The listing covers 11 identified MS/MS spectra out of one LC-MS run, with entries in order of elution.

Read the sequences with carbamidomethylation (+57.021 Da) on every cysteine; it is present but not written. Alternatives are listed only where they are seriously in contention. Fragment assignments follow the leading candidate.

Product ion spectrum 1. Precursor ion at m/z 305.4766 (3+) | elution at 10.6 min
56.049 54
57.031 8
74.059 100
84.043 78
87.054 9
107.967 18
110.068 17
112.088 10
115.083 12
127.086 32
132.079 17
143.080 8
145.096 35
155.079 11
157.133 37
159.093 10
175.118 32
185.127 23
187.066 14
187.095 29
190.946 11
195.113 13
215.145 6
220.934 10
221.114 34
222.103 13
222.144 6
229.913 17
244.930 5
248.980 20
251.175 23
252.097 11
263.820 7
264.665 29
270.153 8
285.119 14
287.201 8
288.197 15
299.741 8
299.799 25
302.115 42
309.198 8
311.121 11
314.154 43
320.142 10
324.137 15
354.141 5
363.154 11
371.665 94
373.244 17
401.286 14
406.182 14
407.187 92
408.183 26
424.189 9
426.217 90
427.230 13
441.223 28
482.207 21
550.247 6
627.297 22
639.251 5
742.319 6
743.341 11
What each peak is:
175.118	y_1+
441.223	y_3+
221.114	y_3++
627.297	y_4+
314.154	y_4++
742.319	y_5+
371.665	y_5++
407.187	y_6++
424.189	y_3-NH3+
363.154	y_5-NH3++
155.079	b_2-H2O+
74.059	a_1+
145.096	a_2+
299.799	parent-NH3+++
110.068	immonium H
112.088	immonium R-NH3
159.093	immonium W
Plausible peptides:
1. TADWHER - firm
Elemental formula: C39H55N13O13; Mass error: +4.1 ppm; Share of listed intensity explained: 40%; Bonds covered: 5 of 6

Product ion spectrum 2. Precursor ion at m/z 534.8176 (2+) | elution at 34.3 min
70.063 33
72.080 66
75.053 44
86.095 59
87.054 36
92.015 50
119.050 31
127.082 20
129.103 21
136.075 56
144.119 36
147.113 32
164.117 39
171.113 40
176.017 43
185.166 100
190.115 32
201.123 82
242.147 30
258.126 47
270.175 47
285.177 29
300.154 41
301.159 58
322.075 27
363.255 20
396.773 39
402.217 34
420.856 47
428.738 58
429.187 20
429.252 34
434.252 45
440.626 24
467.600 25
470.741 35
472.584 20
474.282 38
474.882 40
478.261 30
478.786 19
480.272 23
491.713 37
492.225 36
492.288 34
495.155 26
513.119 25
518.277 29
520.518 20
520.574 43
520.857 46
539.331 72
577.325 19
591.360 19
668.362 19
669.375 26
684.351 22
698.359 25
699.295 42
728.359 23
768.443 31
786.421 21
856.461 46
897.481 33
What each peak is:
147.113	y_1+
478.261	y_4+
577.325	y_5+
856.461	y_8+
428.738	y_8++
492.288	b_5+
591.360	b_6+
474.282	b_5-H2O+
185.166	a_2+
242.147	int(VAA)
70.063	immonium P
72.080	immonium V
86.095	immonium L/I
136.075	immonium Y
Plausible peptides:
1. IVAAHVPAYK - good
Elemental formula: C51H81N13O12; Mass error: +7.4 ppm; Share of listed intensity explained: 26%; Bonds covered: 4 of 9

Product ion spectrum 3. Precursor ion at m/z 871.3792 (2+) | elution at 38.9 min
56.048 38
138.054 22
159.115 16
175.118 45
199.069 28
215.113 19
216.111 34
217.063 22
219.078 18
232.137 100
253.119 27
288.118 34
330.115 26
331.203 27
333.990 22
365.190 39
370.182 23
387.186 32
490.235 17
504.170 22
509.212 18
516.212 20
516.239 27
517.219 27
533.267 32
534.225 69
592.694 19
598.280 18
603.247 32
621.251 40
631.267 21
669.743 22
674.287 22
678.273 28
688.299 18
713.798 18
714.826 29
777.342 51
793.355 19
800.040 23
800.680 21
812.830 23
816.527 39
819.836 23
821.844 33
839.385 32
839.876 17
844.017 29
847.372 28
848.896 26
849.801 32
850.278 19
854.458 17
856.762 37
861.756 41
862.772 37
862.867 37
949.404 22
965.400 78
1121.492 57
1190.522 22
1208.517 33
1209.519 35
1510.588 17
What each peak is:
175.118	y_1+
232.137	y_2+
331.203	y_3+
533.267	y_5+
793.355	y_7+
965.400	y_9+
1121.492	y_11+
1208.517	y_12+
713.798	y_14++
821.844	y_16++
387.186	b_4+
534.225	b_5+
621.251	b_6+
678.273	b_7+
777.342	b_8+
949.404	b_10+
1510.588	b_15+
215.113	y_2-NH3+
516.239	y_5-NH3+
1190.522	y_12-H2O+
812.830	y_16-H2O++
516.212	b_5-H2O+
603.247	b_6-H2O+
159.115	a_2+
862.867	parent-NH3++
219.078	int(AM(ox))
288.118	int(SEA)
1209.519	y_12+ 13C
Plausible peptides:
1. VSEAM(ox)SGVGDEMSDVGR - firm
Elemental formula: C67H112N20O30S2; Mass error: +8.3 ppm; Share of listed intensity explained: 51%; Bonds covered: 12 of 16

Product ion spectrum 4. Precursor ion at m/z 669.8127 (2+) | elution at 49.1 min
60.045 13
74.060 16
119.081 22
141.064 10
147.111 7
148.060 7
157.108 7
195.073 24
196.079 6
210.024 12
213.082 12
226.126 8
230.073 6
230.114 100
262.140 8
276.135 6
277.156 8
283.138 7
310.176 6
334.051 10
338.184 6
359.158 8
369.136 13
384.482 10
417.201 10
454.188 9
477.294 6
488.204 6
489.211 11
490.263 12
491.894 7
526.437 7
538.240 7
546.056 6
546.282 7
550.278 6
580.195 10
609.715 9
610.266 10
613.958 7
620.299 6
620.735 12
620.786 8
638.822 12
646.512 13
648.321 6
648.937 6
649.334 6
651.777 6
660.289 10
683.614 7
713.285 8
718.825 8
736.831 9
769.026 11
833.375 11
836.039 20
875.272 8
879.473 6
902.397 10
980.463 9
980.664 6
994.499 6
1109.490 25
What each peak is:
147.111	y_1+
262.140	y_2+
833.375	y_7+
417.201	y_7++
980.463	y_8+
1109.490	y_9+
230.114	b_2+
359.158	b_3+
610.266	y_10-H2O++
74.060	a_1+
Plausible peptides:
1. TQEFVDELDDK - firm
Elemental formula: C57H87N13O24; Mass error: +9.1 ppm; Share of listed intensity explained: 29%; Bonds covered: 5 of 10

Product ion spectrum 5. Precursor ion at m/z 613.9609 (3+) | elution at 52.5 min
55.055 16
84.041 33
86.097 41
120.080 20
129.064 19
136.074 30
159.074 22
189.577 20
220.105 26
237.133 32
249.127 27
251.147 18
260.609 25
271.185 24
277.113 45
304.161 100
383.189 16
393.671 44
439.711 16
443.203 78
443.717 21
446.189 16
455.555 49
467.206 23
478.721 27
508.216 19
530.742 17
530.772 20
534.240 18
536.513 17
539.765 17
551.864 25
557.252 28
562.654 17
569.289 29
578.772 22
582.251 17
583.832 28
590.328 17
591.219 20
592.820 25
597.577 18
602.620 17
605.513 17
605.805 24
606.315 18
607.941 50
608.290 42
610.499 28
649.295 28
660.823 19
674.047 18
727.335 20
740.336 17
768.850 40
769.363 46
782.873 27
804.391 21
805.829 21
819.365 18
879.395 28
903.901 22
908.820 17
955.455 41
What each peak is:
304.161	y_2+
393.671	y_6++
443.203	y_7++
557.252	y_9++
727.335	b_6+
955.455	b_8+
660.823	b_11++
768.850	b_13++
249.127	a_2+
607.941	parent-H2O+++
608.290	parent-NH3+++
86.097	immonium L/I
120.080	immonium F
Plausible peptides:
1. EFAEHILDVHETDER - good
Elemental formula: C79H118N22O29; Mass error: +9.4 ppm; Share of listed intensity explained: 32%; Bonds covered: 5 of 14

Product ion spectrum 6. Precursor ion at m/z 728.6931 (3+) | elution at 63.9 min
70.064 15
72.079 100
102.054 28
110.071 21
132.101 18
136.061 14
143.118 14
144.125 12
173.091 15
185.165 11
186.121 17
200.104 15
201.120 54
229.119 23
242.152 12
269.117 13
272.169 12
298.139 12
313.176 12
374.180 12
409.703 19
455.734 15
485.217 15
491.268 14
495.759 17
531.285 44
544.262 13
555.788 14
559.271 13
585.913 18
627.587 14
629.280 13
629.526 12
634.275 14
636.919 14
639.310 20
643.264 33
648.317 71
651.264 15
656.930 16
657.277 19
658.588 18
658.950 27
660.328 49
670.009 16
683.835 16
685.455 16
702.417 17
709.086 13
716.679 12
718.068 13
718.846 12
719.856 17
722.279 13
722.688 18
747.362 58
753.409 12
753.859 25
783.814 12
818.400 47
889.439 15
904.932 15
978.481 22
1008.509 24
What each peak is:
531.285	y_4+
660.328	y_5+
747.362	y_6+
374.180	y_6++
818.400	y_7+
409.703	y_7++
889.439	y_8+
904.932	y_17++
978.481	y_18++
229.119	b_2+
1008.509	b_9+
648.317	b_12++
683.835	b_13++
495.759	b_9-H2O++
639.310	b_12-H2O++
753.859	b_15-H2O++
201.120	a_2+
722.688	parent-H2O+++
173.091	int(TA)
70.064	immonium P
72.079	immonium V
102.054	immonium E
110.071	immonium H
Plausible peptides:
1. VEFLAHPDVTADAASEENLR - good
Elemental formula: C94H146N26O34; Mass error: +3.7 ppm; Share of listed intensity explained: 54%; Bonds covered: 8 of 19

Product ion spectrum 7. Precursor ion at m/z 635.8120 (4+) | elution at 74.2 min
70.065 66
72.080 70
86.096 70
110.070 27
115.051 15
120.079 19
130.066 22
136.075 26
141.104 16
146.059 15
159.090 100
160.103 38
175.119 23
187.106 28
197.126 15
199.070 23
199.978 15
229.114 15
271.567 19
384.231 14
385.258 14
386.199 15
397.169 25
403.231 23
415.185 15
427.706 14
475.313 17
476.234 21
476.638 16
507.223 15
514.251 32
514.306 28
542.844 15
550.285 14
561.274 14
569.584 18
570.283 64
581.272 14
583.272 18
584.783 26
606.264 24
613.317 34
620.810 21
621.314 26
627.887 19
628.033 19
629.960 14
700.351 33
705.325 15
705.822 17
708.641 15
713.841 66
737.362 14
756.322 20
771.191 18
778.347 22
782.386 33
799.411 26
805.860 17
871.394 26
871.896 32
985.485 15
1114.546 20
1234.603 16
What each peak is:
175.119	y_1+
403.231	y_3+
570.283	y_11++
620.810	y_12++
713.841	y_13++
476.234	y_13+++
871.394	y_15++
581.272	y_15+++
187.106	b_2+
700.351	b_7+
799.411	b_8+
985.485	b_9+
1114.546	b_10+
386.199	y_3-NH3+
561.274	y_11-H2O++
705.325	y_13-NH3++
583.272	b_6-H2O+
115.051	int(GG)
514.251	int(PDTTV)
613.317	int(PDTTVV)
70.065	immonium P
72.080	immonium V
110.070	immonium H
159.090	immonium W
621.314	y_12++ 13C
705.822	y_13-NH3++ 13C
871.896	y_15++ 13C
Plausible peptides:
1. VSPDTTVVWEWTGNGGTHNVVER - good
Elemental formula: C111H166N32O37; Mass error: +3.8 ppm; Share of listed intensity explained: 53%; Bonds covered: 9 of 22

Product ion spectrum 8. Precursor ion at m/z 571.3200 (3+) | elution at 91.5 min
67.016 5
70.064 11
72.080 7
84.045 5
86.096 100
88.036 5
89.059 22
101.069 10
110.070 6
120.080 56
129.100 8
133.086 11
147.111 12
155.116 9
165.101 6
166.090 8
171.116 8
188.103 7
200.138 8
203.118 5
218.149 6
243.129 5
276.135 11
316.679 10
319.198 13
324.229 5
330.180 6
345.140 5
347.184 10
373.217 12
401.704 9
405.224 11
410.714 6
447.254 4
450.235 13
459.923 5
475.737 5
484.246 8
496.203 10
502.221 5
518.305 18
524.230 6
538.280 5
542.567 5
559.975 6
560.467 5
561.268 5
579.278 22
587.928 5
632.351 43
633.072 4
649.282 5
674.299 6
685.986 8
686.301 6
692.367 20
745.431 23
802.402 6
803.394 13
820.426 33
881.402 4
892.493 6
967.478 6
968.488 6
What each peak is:
147.111	y_1+
218.149	y_2+
319.198	y_3+
450.235	y_4+
579.278	y_5+
692.367	y_6+
820.426	y_7+
410.714	y_7++
967.478	y_8+
484.246	y_8++
405.224	b_4+
203.118	b_4++
518.305	b_5+
632.351	b_6+
316.679	b_6++
745.431	b_7+
373.217	b_7++
892.493	b_8+
200.138	y_2-H2O+
561.268	y_5-H2O+
802.402	y_7-H2O+
803.394	y_7-NH3+
401.704	y_7-H2O++
475.737	y_8-NH3++
276.135	int(FQ)
324.229	int(PLL)
70.064	immonium P
84.045	immonium E-H2O
86.096	immonium L/I
101.069	immonium Q
110.070	immonium H
120.080	immonium F
968.488	y_8+ 13C
Plausible peptides:
1. HGPLLNLFQIEMTAK - good
Elemental formula: C78H126N20O21S; Mass error: +14.9 ppm; Share of listed intensity explained: 71%; Bonds covered: 11 of 14

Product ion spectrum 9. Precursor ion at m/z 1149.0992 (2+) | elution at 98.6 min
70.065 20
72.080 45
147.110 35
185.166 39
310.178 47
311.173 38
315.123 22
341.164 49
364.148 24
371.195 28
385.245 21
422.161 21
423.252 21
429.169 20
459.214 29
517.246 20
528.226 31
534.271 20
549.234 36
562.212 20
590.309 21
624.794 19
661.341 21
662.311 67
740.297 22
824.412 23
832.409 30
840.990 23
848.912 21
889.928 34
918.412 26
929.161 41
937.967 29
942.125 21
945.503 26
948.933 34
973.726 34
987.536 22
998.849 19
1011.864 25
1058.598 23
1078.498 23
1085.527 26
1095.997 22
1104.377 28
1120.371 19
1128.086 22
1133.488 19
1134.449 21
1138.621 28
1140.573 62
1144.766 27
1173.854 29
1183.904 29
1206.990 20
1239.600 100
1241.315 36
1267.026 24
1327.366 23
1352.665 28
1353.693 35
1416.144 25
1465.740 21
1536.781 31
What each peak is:
147.110	y_1+
310.178	y_2+
423.252	y_3+
1239.600	y_11+
1352.665	y_12+
1465.740	y_13+
1536.781	y_14+
662.311	b_6+
832.409	b_8+
945.503	b_9+
1058.598	b_10+
937.967	y_18-NH3++
459.214	b_4-H2O+
1140.573	parent-NH3++
70.065	immonium P
72.080	immonium V
Plausible peptides:
1. EYIAGQVALIGTNDNPFALYK - good
Elemental formula: C106H161N25O32; Mass error: +4.3 ppm; Share of listed intensity explained: 33%; Bonds covered: 8 of 20

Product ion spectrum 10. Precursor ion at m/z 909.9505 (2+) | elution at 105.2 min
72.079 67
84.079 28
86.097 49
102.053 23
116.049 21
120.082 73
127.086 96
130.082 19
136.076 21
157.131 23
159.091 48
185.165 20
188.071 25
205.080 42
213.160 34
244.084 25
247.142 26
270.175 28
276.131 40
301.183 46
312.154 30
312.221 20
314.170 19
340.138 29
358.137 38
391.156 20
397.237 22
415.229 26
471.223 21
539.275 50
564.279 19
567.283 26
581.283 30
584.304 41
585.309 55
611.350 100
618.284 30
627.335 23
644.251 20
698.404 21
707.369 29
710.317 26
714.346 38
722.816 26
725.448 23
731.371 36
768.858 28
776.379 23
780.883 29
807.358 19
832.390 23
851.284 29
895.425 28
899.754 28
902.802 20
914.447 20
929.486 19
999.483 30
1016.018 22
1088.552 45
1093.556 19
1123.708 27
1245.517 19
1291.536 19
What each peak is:
205.080	y_2+
1088.552	y_11+
358.137	b_3+
471.223	b_4+
584.304	b_5+
731.371	b_6+
929.486	b_8+
567.283	b_5-NH3+
714.346	b_6-NH3+
102.053	a_1+
72.079	immonium V
86.097	immonium L/I
120.082	immonium F
Plausible peptides:
1. ENNILFPTVVSTLDADA - good
Elemental formula: C80H127N19O29; Mass error: -10.0 ppm; Share of listed intensity explained: 26%; Bonds covered: 6 of 16

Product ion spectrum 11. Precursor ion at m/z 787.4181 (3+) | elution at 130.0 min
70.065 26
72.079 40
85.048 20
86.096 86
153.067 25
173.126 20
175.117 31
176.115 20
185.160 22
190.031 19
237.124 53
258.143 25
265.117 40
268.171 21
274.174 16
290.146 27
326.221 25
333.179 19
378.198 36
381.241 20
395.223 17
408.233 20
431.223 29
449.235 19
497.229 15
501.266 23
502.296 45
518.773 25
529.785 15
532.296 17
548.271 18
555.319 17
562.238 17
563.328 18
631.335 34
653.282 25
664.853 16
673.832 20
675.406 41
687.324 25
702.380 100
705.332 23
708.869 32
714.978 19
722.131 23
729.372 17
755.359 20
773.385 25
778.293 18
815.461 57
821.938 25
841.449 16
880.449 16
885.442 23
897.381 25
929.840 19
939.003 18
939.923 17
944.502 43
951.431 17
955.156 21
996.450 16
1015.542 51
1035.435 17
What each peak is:
175.117	y_1+
290.146	y_2+
502.296	y_4+
631.335	y_5+
702.380	y_6+
815.461	y_7+
408.233	y_7++
944.502	y_8+
1015.542	y_9+
265.117	b_2+
378.198	b_3+
449.235	b_4+
675.406	b_6+
431.223	b_4-H2O+
237.124	a_2+
70.065	immonium P
72.079	immonium V
86.096	immonium L/I
Plausible peptides:
1. TYLALLDNPGSTVAELAEVLDR - firm
Elemental formula: C104H170N26O36; Mass error: +2.3 ppm; Share of listed intensity explained: 46%; Bonds covered: 12 of 21

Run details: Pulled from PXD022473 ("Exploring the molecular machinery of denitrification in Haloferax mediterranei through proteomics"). The sample derives from Haloferax mediterranei ATCC 33500. Conditions of this sample: strain: R-4 (ATCC 33500); material: membrane fraction (detergent micelles); genotype: wild type; treatment: anaerobic with 50 mM nitrate (denitrifying); time: 6 days anaerobic incubation; medium: 20% salt water with 0.5% yeast extract; extract: Triton X-100 solubilised membrane proteins; method: reversed-phase peptide LC, positive ESI QTOF, Auto MS/MS. Digestion was done with trypsin. Note that fragmentation was by CID.